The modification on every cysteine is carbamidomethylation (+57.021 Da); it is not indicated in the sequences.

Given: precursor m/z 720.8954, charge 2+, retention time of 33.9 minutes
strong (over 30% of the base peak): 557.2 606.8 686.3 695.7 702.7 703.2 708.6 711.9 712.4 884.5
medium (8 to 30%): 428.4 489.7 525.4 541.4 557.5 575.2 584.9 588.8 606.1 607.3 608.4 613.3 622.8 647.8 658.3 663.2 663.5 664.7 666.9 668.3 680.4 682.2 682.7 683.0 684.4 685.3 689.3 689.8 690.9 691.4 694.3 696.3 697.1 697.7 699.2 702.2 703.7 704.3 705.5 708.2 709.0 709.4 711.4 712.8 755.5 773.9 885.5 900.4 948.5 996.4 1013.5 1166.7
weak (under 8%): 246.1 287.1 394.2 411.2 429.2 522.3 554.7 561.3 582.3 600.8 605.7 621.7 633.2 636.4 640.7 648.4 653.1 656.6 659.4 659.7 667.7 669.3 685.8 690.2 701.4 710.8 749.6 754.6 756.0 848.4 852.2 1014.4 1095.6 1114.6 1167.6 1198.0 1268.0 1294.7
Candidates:
- GIRDVTIEPNAQK, 0.99
Modified residues: none
Mass error: +2.1 ppm
Cleavages seen: 7 of 12
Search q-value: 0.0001
Source protein: Heavy metal-associated isoprenylated plant protein 25 (HIPP25, O49613)
Residues: 51-63
Neutral mass: 1439.776 Da
Annotated peaks: y5 = 557.2 | y6 = 686.3 | y8 = 900.4 | y10 = 1114.6 | b5 = 541.4 | b7 = 755.5 | b8 = 884.5 | b10 = 1095.6 | b11 = 1166.7 | b12 = 1294.7 | p-H2O(2+) = 711.9 | b8 isotope = 885.5 | b11 isotope = 1167.6

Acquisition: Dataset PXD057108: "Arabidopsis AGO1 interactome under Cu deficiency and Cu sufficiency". Taxonomy: Arabidopsis thaliana. Sample details: strain: Col-0; material: seedlings; time: 12 days growth; extract: Strep-Tactin affinity purification of TST-AGO1 complexes. Protease used: trypsin. The measurements used Orbitrap Fusion as the mass spectrometer and CID for fragmentation. Low-resolution MS/MS; allow 0.5 m/z on fragment masses.